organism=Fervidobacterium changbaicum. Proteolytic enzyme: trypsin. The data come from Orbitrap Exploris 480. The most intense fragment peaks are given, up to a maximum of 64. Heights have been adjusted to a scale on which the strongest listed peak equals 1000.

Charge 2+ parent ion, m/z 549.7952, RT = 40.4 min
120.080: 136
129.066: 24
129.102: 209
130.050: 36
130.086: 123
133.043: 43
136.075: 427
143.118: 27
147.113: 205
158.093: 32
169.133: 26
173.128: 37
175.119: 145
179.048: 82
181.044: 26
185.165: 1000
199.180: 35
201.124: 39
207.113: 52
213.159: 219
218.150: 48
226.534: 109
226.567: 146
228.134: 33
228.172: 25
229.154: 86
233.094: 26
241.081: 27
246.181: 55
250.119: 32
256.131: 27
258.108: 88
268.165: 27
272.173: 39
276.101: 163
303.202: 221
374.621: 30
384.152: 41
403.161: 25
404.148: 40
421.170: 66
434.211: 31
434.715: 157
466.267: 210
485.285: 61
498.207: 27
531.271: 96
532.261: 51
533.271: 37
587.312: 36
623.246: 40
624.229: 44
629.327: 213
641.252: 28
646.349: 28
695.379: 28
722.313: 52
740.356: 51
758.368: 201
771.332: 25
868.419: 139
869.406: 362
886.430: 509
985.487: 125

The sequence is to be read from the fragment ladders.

The precursor is at m/z 549.7952, its charge is 2+, and its neutral mass is 1097.576 Da.

Beginning at water plus a proton (19.018), read the y ions from the C-terminus:
y1 147.113: +128.095 = K
y2 246.181: +99.068 = V
y3 303.202: +57.021 = G
y4 466.267: +163.065 = Y
y5 629.327: +163.060 = Y
y6 758.368: +129.041 = E
y7 886.430: +128.062 = Q
y8 985.487: +99.057 = V
Beyond the last y ion, up to the whole peptide (MH+): 113.10 = L/I

With a calculated mass of 1097.576 Da, LVQEYYGVK is the matched peptide. Note that the steps do not separate L from I.

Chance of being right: 99%
Assignments: 129.102 -> y(1)-H2O | 130.086 -> y(1)-NH3 | 136.075 -> imm Y | 147.113 -> y(1) | 185.165 -> a(2) | 213.159 -> b(2) | 228.134 -> int. VQ | 228.172 -> y(2)-H2O | 229.154 -> y(2)-NH3 | 246.181 -> y(2) | 258.108 -> int. QE | 303.202 -> y(3) | 384.152 -> int. YYG | 403.161 -> int. QEY-H2O | 421.170 -> int. QEY | 434.715 -> y(7)-H2O^2 | 466.267 -> y(4) | 629.327 -> y(5) | 740.356 -> y(6)-H2O | 758.368 -> y(6) | 868.419 -> y(7)-H2O | 869.406 -> y(7)-NH3 | 886.430 -> y(7) | 985.487 -> y(8)